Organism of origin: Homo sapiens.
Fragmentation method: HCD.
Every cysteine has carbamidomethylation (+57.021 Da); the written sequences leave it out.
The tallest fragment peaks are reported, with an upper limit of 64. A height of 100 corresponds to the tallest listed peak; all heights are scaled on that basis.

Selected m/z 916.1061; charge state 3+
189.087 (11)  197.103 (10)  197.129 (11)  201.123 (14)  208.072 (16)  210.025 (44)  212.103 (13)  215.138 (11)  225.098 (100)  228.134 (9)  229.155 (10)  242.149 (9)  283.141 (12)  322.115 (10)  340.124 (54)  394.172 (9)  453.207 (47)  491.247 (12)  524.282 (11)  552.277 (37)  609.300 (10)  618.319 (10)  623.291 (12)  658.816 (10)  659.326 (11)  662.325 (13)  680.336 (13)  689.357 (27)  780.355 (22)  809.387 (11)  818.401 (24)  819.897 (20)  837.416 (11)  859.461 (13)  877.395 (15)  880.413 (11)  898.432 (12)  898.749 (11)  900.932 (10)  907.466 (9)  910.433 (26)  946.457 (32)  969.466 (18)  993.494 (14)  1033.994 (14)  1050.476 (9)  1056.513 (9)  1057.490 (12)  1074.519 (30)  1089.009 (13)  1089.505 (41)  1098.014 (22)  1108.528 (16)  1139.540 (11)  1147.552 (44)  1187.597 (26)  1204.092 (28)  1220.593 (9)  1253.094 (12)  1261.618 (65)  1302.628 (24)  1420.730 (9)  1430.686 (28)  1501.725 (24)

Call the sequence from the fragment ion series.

Since the precursor at m/z 916.1061 has charge 3+, its neutral mass is 2745.296 Da.

y series, read from the C-terminus, beginning at water plus a proton (19.018):
y ion 618.319: +599.301 = a gap that this step does not resolve
y ion 689.357: +71.038 = A
y ion 818.401: +129.044 = E
y ion 946.457: +128.056 = Q
y ion 1074.519: +128.062 = Q
y ion 1187.597: +113.078 = L/I
y ion 1302.628: +115.031 = D
y ion 1430.686: +128.058 = Q
y ion 1501.725: +71.039 = A
From the final y ion to the whole peptide (MH+): 1244.58 = a gap that this step does not resolve

b-ion series, N-terminus onward, starting at 1.007 (a proton):
b2 225.098: +224.091 = perhaps H + S (order unknown)
b3 340.124: +115.026 = D
b4 453.207: +113.083 = L/I
b5 552.277: +99.070 = V
b6 680.336: +128.059 = Q
b7 809.387: +129.051 = E
b8 880.413: +71.026 = A
b9 993.494: +113.081 = L/I
b10 1108.528: +115.034 = D

Given the precursor mass, the b ion at 1108.528 and the y ion at 1501.725 break bonds that are 137.06 apart: H

From these steps alone: <224.091>DLVQEALDHAQDLQQEA<599.301>. L is written for L/I.

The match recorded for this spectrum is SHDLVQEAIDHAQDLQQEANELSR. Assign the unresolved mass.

Gap 224.091 -> SH (224.091)
Gap 599.301 -> NELSR (599.303)
The whole peptide comes to 2745.295 Da, against 2745.296 measured.

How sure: 0.99
Fragment assignments:
* 618.32 = y5
* 689.36 = y6 +A
* 818.40 = y7 +E
* 946.46 = y8 +Q
* 1074.52 = y9 +Q
* 1187.60 = y10 +L
* 1302.63 = y11 +D
* 1430.69 = y12 +Q
* 1501.73 = y13 +A
* 819.90 = y14²⁺ +H
* 877.40 = y15²⁺ +D
* 969.47 = y17²⁺ +AI
* 1033.99 = y18²⁺ +E
* 1098.01 = y19²⁺ +Q
* 1147.55 = y20²⁺ +V
* 1204.09 = y21²⁺ +L
* 1261.62 = y22²⁺ +D
* 225.10 = b2 +SH
* 340.12 = b3 +D
* 453.21 = b4 +L
* 552.28 = b5 +V
* 680.34 = b6 +Q
* 809.39 = b7 +E
* 880.41 = b8 +A
* 993.49 = b9 +I
* 1108.53 = b10 +D
* 623.29 = b11²⁺ +H
* 658.82 = b12²⁺ +A
* 780.36 = b14²⁺ +QD
* 900.93 = b16²⁺ +LQ
* 1056.51 = y9-H2O
* 1057.49 = y9-NH3
* 1089.01 = y19-H2O²⁺
* 1089.51 = y19-NH3²⁺
* 1253.09 = y22-NH3²⁺
* 322.12 = b3-H2O
* 662.33 = b6-H2O
* 197.10 = a2
* 524.28 = a5
* 910.43 = parent-NH3³⁺
* 201.12 = internal LS
* 228.13 = internal VQ
* 242.15 = internal LQ